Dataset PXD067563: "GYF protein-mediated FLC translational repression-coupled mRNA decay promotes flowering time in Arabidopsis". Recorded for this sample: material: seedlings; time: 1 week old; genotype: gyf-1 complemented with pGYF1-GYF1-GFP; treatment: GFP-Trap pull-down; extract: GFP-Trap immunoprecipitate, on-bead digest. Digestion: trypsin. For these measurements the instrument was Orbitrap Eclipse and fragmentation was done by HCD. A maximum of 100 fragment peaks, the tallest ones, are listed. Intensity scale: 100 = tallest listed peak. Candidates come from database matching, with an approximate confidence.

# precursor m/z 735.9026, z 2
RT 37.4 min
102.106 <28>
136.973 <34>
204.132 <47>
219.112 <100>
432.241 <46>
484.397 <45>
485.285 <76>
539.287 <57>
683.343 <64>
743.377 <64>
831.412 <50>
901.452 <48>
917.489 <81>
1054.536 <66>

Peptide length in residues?
Length: 13 residues.

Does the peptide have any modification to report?
No, nothing to report.

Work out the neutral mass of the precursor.
Multiplying (m/z − 1.00728) by 2 gives a neutral mass of 1469.791 Da.

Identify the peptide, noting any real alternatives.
{"AFVVHELKDDLGK": "99%"}

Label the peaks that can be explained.
y2 at 204.132, b2 at 219.112, y4 at 432.241, b6 at 683.343, y8 at 917.489, y9 at 1054.536

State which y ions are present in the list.
y2, y4, y8 and y9.